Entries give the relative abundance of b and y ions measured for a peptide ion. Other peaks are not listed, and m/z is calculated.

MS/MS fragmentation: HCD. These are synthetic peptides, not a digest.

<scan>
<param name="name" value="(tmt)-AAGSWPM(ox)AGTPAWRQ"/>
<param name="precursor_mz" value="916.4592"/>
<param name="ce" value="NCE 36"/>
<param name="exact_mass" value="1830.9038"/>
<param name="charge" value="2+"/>
<mz>147.076 301.207 303.178 372.244 429.266 516.298 560.294 565.774 657.347 702.377 758.394 766.359 799.430 815.416 843.425 886.453 946.465 1017.503 1074.524 1130.541 1175.572 1316.620 1460.674 1531.711</mz>
<intensity>4 79 9 49 36 100 4 2 50 67 6 1 2 11 2 15 2 2 1 7 3 1 1 1</intensity>
<label>"y1" "b1" "y2" "b2" "b3" "b4" "y4" "y10²⁺" "y5" "b5" "y6" "y14²⁺" "b6" "y7" "b14²⁺" "y8" "b7" "b8" "b9" "y10" "b10" "y11" "y13" "y14"</label>
</scan>

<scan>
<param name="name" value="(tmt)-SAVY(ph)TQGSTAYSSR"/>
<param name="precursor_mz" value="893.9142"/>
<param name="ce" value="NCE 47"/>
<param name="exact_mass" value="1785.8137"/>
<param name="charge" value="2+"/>
<mz>175.119 262.151 317.202 349.183 388.239 487.308 512.246 583.283 684.331 730.337 771.363 828.385 831.385 956.443 959.444 1016.465 1057.491</mz>
<intensity>70 21 90 15 100 93 13 18 8 31 6 9 7 9 6 3 6</intensity>
<label>"y1" "y2" "b1" "y3" "b2" "b3" "y4" "y5" "y6" "b4" "y7" "y8" "b5" "y9" "b6" "b7" "y10"</label>
</scan>

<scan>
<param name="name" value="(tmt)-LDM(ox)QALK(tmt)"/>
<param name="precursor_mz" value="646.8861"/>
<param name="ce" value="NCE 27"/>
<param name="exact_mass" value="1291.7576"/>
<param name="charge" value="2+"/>
<mz>343.254 376.276 458.281 489.360 560.397 605.317 688.456 733.375 804.412 835.491 917.496 950.518</mz>
<intensity>48 52 100 22 17 9 9 4 4 30 13 9</intensity>
<label>"b1" "y1" "b2" "y2" "y3" "b3" "y4" "b4" "b5" "y5" "b6" "y6"</label>
</scan>